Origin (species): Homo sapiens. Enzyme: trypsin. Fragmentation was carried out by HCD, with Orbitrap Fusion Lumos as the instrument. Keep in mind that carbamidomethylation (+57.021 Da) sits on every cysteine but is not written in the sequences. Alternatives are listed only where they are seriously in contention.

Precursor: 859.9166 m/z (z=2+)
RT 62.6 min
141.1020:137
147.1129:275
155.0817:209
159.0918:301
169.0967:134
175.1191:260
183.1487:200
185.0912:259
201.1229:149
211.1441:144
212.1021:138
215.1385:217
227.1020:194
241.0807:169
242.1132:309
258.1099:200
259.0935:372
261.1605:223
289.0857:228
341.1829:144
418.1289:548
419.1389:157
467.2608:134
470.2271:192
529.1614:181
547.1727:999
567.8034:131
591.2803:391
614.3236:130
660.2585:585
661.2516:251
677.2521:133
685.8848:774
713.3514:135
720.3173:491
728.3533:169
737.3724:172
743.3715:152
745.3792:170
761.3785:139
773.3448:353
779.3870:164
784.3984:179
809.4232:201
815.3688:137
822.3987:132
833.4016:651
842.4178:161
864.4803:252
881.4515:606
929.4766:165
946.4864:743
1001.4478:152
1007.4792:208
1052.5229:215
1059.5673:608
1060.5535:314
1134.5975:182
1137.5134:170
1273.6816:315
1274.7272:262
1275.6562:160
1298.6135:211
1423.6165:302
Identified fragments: y1 (147.1129), y5 (591.2803), y6 (720.3173), y7 (833.4016), y8 (946.4864), y9 (1059.5673), b2 (289.0857), b3 (418.1289), b4 (547.1727), b5 (660.2585), b6 (773.3448), b4-H2O (529.1614)
Possible identities:
1) [Formyl]-MEEEILLLEDQNSK (probable)
Mods: formylation on the N-terminus | Elemental formula: C72H119N17O29S | Precursor error: +6.2 ppm | Explained intensity: 35% | Bonds covered: 9 of 13 | Precursor neutral mass: 1717.819 Da